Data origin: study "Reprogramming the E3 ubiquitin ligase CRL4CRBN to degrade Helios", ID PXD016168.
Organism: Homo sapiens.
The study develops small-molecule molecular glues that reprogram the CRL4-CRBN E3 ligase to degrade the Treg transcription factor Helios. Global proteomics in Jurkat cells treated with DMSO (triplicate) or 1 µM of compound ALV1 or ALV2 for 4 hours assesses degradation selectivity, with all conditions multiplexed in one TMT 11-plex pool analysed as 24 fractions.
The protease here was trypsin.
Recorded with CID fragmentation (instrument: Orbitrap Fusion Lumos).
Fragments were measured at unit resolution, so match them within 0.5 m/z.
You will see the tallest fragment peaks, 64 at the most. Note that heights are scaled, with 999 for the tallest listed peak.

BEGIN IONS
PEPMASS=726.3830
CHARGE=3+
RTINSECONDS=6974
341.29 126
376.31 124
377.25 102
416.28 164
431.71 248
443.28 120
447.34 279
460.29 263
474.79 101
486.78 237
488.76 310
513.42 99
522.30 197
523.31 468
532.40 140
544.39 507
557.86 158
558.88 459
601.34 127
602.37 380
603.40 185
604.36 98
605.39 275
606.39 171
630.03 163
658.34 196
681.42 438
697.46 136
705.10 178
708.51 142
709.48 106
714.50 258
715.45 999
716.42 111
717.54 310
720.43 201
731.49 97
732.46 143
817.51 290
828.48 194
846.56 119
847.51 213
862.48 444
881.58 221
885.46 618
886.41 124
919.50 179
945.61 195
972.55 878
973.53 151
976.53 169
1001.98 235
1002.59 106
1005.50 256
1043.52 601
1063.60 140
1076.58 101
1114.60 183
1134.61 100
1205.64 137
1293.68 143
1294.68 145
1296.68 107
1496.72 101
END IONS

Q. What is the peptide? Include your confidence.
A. (+229.16)-DVSALFGGSAASGFHQQLR (high, 99%)

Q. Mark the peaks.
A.
* 341.29 = y(5)++
* 416.28 = y(3)
* 443.28 = y(7)++
* 486.78 = y(8)++
* 513.42 = y(9)-H2O++ or b(3)-H2O
* 522.30 = y(9)++
* 523.31 = b(9)-H2O++
* 532.40 = b(9)++
* 544.39 = y(4)
* 557.86 = y(10)++
* 558.88 = b(10)-H2O++
* 601.34 = y(11)++
* 602.37 = b(4)
* 630.03 = y(12)++
* 658.34 = y(13)++
* 681.42 = y(5)
* 697.46 = b(5)-H2O
* 715.45 = b(5)
* 716.42 = b(5) 13C
* 720.43 = prec-H2O+++
* 817.51 = b(15)++
* 828.48 = y(6)
* 862.48 = b(6)
* 881.58 = b(16)++
* 885.46 = y(7)
* 886.41 = y(7) 13C
* 919.50 = b(7)
* 945.61 = b(17)++
* 972.55 = y(8)
* 973.53 = y(8) 13C
* 976.53 = b(8)
* 1001.98 = b(18)++
* 1043.52 = y(9)
* 1063.60 = b(9)
* 1114.60 = y(10)
* 1134.61 = b(10)
* 1205.64 = b(11)
* 1496.72 = b(14)

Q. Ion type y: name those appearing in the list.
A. y3, y4, y5, y6, y7, y8, y9, y10, y11, y12 and y13.

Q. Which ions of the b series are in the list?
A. b4, b5, b6, b7, b8, b9, b10, b11, b14, b15, b16, b17 and b18.